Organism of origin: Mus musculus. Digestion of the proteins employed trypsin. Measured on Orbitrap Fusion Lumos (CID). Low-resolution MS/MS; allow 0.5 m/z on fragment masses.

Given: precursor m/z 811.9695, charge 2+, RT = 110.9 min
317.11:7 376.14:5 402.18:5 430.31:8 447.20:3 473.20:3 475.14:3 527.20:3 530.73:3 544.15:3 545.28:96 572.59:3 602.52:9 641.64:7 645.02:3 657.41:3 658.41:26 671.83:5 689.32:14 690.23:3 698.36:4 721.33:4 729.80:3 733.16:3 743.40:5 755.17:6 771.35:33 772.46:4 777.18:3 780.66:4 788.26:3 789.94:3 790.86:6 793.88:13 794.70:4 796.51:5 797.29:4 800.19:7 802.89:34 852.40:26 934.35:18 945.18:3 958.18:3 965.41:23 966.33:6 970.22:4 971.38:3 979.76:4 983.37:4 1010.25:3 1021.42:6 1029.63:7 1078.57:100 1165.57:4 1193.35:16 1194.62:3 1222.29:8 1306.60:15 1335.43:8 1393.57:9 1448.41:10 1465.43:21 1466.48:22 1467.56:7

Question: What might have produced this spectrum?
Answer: [TMT6plex]-SLDILYSGSGILR (confidence 99%)

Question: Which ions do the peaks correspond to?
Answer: 317.11 is b1, 402.18 is a2, 430.31 is b2, 545.28 is y5 or b3, 602.52 is y6, 658.41 is b4, 689.32 is y7, 690.23 is y7 iso1, 743.40 is a5, 771.35 is b5, 772.46 is b5 iso1, 802.89 is parent-H2O^2, 852.40 is y8, 934.35 is b6, 965.41 is y9, 966.33 is y9 iso1, 1021.42 is b7, 1078.57 is y10, 1165.57 is b9, 1193.35 is y11, 1194.62 is a10, 1306.60 is y12, 1335.43 is b11

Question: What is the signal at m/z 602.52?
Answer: Ion: y6. m/z: 602.52. Corresponds to the last 6 residues (GSGILR), charge 1+.

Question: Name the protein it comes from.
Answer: Microsomal triglyceride transfer protein large subunit (Mttp, O08601), residues 631 to 643.